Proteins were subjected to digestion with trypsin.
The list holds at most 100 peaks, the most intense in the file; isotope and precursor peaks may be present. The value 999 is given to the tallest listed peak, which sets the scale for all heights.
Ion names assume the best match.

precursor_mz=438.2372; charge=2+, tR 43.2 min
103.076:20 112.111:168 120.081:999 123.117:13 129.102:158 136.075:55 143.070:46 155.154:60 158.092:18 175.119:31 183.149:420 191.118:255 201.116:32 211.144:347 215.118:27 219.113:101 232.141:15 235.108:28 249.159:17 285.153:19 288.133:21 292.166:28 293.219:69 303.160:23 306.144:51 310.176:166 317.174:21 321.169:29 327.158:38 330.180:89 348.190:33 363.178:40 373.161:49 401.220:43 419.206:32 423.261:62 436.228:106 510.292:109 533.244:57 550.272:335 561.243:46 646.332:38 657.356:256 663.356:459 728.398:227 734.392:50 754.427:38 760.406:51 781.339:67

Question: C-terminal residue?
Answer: Lysine (K).

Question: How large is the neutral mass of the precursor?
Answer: Neutral mass: 874.460 Da; formula: (m/z − 1.00728) × 2.

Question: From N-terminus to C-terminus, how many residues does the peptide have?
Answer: Its length is 7 residues.

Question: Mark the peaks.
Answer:
  310.18 y2 +YK
  423.26 y3 +L
  510.29 y4 +S
  657.36 y5 +F
  728.40 y6 +A
  219.11 b2 +FA
  129.10 y1-18
  292.17 y2-18
  191.12 a2
  235.11 int FS
  288.13 int AFS-18
  306.14 int AFS
  330.18 int FSL-18
  348.19 int FSL
  120.08 imm F
  136.08 imm Y

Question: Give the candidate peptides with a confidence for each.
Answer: FAFSLYK - 0.99